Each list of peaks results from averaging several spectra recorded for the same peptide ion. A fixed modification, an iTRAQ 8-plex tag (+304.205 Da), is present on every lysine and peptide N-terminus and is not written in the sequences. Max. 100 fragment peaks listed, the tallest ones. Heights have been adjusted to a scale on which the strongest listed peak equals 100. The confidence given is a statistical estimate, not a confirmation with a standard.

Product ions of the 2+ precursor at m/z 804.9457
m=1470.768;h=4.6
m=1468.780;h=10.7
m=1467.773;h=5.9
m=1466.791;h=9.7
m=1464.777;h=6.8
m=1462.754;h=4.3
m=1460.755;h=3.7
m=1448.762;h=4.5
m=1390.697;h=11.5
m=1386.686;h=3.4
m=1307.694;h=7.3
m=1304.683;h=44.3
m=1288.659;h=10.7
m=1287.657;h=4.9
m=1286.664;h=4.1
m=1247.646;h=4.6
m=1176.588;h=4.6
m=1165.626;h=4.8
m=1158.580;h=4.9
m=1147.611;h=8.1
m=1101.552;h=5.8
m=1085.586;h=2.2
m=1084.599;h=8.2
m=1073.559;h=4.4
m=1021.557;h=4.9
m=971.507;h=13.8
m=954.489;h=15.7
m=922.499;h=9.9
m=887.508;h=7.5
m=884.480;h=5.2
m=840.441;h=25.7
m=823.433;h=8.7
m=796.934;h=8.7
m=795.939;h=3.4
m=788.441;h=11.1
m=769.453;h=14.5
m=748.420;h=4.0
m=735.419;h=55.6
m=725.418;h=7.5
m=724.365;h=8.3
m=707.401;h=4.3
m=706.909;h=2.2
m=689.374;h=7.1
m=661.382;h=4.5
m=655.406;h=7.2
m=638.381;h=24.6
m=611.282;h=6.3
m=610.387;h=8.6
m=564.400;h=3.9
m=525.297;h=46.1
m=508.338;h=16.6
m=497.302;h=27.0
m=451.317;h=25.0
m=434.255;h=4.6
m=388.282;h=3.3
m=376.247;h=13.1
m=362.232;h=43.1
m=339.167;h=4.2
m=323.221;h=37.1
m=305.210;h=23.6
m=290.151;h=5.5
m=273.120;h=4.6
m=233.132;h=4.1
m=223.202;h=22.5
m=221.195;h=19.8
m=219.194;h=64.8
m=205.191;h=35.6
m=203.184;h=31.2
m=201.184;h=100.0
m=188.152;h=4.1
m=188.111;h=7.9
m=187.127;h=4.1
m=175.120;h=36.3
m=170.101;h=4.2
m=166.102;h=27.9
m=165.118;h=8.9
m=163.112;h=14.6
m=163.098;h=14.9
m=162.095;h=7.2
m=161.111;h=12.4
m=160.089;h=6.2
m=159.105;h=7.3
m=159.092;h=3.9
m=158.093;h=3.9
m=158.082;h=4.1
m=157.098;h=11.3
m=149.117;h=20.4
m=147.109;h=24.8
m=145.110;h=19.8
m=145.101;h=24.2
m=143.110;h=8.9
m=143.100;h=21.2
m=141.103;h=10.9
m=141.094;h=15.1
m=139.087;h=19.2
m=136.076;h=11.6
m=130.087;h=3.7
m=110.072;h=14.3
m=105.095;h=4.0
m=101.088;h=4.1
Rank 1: GYISDNFGK (confident)
Elemental formula: C59[13C]14H113N17[15N]2O21; Intensity explained: 26%; From protein: DNA topoisomerase 1 (topA, P06612); Location: 337-345
What each peak is: {"imm. Y": 136.076, "whole tag": 305.210, "b1+": 362.232, "y1+": 451.317, "a2+": 497.302, "y2+": 508.338, "b2+": 525.297, "a3+": 610.387, "b3+": 638.381, "y3+": 655.406, "b4-H2O+": 707.401, "b4+": 725.418, "y4+": 769.453, "parent-H2O++": 795.939, "b5+": 840.441, "y5+": 884.480, "b6+": 954.489, "y6+": 971.507, "a7+": 1073.559, "y7+": 1084.599, "y7+ 13C": 1085.586, "b7+": 1101.552, "b8+": 1158.580, "y8+": 1247.646}

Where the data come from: The sample is from Escherichia coli. MS2 fragmentation method: HCD.